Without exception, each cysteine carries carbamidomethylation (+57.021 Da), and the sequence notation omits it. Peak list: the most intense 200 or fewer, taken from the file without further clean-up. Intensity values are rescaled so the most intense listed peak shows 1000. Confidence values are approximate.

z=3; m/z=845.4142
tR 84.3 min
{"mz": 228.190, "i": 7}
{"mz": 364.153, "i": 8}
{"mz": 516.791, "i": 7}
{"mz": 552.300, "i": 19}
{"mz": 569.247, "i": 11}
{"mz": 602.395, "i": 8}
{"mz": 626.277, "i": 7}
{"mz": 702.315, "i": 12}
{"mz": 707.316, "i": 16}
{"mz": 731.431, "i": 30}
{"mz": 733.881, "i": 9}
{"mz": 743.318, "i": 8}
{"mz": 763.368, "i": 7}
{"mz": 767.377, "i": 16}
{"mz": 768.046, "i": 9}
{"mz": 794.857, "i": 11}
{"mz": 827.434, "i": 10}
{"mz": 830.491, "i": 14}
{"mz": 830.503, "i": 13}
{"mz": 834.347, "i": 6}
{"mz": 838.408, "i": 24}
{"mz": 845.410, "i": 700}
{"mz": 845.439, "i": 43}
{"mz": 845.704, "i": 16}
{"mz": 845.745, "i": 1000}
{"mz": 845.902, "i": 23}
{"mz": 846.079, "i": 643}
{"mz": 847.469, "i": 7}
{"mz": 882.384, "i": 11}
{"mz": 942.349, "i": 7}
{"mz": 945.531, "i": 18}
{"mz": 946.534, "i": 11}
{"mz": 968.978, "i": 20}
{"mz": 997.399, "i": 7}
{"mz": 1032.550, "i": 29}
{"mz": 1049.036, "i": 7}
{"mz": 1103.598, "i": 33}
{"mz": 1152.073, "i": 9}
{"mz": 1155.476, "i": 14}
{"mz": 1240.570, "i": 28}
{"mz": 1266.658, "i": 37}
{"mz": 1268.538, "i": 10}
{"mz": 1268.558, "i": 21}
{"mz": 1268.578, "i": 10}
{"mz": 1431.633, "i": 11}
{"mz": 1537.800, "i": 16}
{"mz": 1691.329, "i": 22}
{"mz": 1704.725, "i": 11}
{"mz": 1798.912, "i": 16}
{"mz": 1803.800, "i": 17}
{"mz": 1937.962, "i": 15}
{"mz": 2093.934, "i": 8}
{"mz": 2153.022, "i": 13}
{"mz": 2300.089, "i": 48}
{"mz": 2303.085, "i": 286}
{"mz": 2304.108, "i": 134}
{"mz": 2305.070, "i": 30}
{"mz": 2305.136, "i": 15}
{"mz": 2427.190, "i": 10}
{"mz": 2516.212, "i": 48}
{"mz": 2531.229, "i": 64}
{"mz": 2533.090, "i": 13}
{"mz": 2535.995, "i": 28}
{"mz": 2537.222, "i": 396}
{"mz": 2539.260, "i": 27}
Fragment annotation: 602.40 -> y5; 731.43 -> y6; 830.50 -> y7; 945.53 -> y8; 1032.55 -> y9; 516.79 -> y9²⁺; 1103.60 -> y10; 552.30 -> y10²⁺; 1266.66 -> y11; 733.88 -> y13²⁺; 1537.80 -> y14; 968.98 -> y17²⁺; 2153.02 -> y19; 2300.09 -> y20; 767.38 -> y20³⁺; 882.38 -> b7; 997.40 -> b8; 1155.48 -> b10; 1268.56 -> b11; 1431.63 -> b12; 1704.73 -> b15; 1803.80 -> b16; 569.25 -> b10-H2O²⁺; 626.28 -> b11-NH3²⁺; 707.32 -> b12-H2O²⁺; 743.32 -> b13-NH3²⁺; 1240.57 -> a11; 845.41 -> precursor³⁺; 364.15 -> internal FTD; 845.75 -> precursor³⁺+i; 846.08 -> precursor³⁺+2i; 946.53 -> y8+i
Best hit: YAFTDHFN[Deamidated]ASLYASDVEDVLKK - 98%
Formula: C116H168N26O38; Precursor error: +7.7 ppm; Explained intensity: 68%; Bond coverage: 14 of 21; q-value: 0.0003

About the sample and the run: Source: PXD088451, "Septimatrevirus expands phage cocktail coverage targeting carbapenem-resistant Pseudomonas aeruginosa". Digestion of the proteins employed trypsin. The experiment used timsTOF HT as its mass spectrometer.